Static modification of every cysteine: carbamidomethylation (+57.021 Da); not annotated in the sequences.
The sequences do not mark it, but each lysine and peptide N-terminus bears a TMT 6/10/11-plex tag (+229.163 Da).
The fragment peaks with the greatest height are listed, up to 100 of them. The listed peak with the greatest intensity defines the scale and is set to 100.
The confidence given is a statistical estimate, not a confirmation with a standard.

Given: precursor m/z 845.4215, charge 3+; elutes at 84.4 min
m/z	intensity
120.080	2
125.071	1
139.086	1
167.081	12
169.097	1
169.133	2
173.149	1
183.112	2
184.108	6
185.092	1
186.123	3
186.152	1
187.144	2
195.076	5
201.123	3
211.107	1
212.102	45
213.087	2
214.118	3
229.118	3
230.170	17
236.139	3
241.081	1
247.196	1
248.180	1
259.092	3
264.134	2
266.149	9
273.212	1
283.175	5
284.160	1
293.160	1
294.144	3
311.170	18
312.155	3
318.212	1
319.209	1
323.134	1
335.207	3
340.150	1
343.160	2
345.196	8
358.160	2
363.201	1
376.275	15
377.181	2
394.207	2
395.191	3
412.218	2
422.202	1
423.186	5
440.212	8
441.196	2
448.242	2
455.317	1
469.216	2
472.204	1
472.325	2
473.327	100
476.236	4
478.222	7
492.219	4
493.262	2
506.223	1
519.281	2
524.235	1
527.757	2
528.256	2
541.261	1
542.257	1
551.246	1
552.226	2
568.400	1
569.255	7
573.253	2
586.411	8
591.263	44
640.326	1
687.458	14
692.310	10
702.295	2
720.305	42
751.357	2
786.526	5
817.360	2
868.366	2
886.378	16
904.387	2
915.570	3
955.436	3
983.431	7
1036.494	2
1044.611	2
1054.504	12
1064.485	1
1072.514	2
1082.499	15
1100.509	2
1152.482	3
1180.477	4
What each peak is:
- 183.11: int(VT-H2O)
- 184.11: int(PN-CO)
- 186.12: int(NV-CO)
- 201.12: int(VT)
- 211.11: int(VE-H2O)
- 212.10: int(PN)
- 214.12: int(NV)
- 229.12: int(VE)
- 230.17: tag ion
- 241.08: int(EE-H2O)
- 259.09: int(EE)
- 311.17: int(VPN)
- 340.15: int(VEE-H2O)
- 343.16: int(NVE)
- 345.20: b1
- 358.16: int(VEE)
- 376.28: y1
- 440.21: int(PNVE)
- 448.24: a2
- 455.32: y2-H2O
- 472.20: int(NVEE)
- 473.33: y2
- 476.24: b2
- 568.40: y3-H2O
- 569.26: int(PNVEE)
- 573.25: b3-H2O
- 586.41: y3
- 591.26: b3
- 687.46: y4
- 692.31: a4
- 702.30: b4-H2O
- 720.31: b4
- 786.53: y5
- 817.36: b5
- 886.38: b6-H3PO4
- 915.57: y6
- 983.43: b7-H3PO4
- 1044.61: y7
- 1082.50: b8-H3PO4
- 1152.48: a8
- 1180.48: b8
Call: DMDEPS[+79.9663]PVPNVEEVTLPK [0.99]
Formula: C102[13C]8H179N22[15N]2O39PS; Mass error: -0.1 ppm; Bonds covered: 13 of 17; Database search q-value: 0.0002; Protein: SWI/SNF complex subunit SMARCC2 (SMARCC2, Q8TAQ2); Protein positions: 342-359; Measured neutral mass: 2533.243 Da

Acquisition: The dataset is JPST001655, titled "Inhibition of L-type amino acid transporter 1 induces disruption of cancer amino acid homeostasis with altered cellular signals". The sample is from Homo sapiens. The sample: material: biliary tract cancer cells; strain: KKU-100; time: 15 min; extract: Fe(III)-IMAC phosphopeptide enrichment. The protease here was trypsin. Instrument for these spectra: Q Exactive.